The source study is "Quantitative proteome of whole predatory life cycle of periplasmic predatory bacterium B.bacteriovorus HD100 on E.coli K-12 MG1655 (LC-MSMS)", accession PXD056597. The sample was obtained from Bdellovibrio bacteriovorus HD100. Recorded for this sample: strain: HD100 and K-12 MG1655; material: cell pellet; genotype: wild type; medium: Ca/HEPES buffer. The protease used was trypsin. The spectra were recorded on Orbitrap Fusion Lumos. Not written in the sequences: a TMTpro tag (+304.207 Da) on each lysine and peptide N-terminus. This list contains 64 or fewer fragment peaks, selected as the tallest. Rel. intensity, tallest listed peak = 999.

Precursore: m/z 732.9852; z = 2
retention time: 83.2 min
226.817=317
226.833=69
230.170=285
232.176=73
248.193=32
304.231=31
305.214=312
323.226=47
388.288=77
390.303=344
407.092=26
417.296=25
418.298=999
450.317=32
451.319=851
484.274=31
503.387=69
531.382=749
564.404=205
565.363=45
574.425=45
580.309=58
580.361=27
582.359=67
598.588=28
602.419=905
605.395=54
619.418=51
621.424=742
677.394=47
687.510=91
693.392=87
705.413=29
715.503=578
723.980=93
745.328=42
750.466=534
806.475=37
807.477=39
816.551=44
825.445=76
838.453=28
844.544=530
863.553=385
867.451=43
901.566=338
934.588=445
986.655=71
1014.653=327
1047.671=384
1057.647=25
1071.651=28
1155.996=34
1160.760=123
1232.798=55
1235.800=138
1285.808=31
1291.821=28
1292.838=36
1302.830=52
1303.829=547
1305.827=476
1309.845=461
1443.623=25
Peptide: LLAIEGIK [near certain, 99%]
Modifications: only the fixed ones
Formula: C56[13C]14H123N11[15N]4O17
Calculated monoisotopic mass: 1463.9572 Da
Precursor error: -1.0 ppm
Share of listed intensity explained: 70%
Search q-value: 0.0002
Interpreted peaks:
m/z 418.298: b1+
m/z 602.419: b3+
m/z 451.319: y1+
m/z 531.382: b2+
m/z 621.424: y3+
m/z 715.503: b4+
m/z 750.466: y4+
m/z 844.544: b5+
m/z 934.588: y6+
m/z 863.553: y5+
m/z 1047.671: y7+
m/z 390.303: a1+
m/z 901.566: b6+
m/z 1014.653: b7+
m/z 305.214: intact tag
m/z 564.404: y2+
m/z 723.980: p-H2O++
m/z 687.510: a4+
m/z 986.655: a7+
m/z 503.387: a2+
m/z 574.425: a3+
m/z 816.551: a5+